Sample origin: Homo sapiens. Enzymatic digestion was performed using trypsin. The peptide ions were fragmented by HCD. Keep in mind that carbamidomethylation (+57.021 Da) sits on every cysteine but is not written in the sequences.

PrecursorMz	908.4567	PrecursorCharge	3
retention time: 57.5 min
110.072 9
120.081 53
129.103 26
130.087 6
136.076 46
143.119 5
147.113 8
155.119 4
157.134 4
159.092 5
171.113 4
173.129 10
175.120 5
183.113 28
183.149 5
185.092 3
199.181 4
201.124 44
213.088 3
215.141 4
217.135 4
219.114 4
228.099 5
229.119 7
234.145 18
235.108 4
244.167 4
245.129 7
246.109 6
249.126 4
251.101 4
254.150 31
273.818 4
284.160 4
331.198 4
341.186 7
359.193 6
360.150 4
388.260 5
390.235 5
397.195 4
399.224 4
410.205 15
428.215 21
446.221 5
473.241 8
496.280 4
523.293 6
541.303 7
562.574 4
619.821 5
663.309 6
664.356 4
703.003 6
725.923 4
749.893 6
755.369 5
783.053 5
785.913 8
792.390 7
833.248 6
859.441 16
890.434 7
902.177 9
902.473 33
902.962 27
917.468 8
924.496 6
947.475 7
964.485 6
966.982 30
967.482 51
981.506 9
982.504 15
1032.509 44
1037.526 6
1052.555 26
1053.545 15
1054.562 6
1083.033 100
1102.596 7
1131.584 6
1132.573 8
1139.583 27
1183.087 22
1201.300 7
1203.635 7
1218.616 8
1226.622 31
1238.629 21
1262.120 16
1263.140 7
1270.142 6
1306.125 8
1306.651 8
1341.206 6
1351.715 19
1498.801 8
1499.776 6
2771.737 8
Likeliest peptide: LSASSLTMESFAFLWAGGRASYGVSK
Match confidence: secure, 99%
PTMs: none
Chemical formula: C123H187N31O37S
Precursor mass error: +2.1 ppm
From protein: Heterogeneous nuclear ribonucleoprotein U (HNRNPU, Q00839)
Protein positions: 306-331
Precursor neutral mass: 2722.348 Da
Residues whose order the peaks leave open: L1-S2, S10-A12, G18-Y22, G23-V24
Identified fragments:
immonium F	120.08
y1-H2O	129.10
y1-NH3	130.09
immonium Y	136.08
y1	147.11
immonium W	159.09
a2	173.13
b2-H2O	183.11
b2	201.12
internal-LT	215.14
internal-FA	219.11
internal-SAS-H2O	228.10
y2	234.15
internal-SF	235.11
a3	244.17
internal-SAS	246.11
internal-SY	251.10
b3-H2O	254.15
a4	331.20
b4-H2O	341.19
b4	359.19
y4	390.24
b5-H2O	428.22
b5	446.22
b6-H2O	541.30
y12²⁺	619.82
y14²⁺	749.89
y17²⁺	902.47
y9	924.50
y10-NH3	964.49
y18²⁺	966.98
y18²⁺ 13C	967.48
y10	981.51
y19²⁺	1032.51
y11	1052.56
y20²⁺	1083.03
y21²⁺	1139.58
y22²⁺	1183.09
y23²⁺	1226.62
y12	1238.63
y24²⁺	1262.12
y13	1351.72
y14	1498.80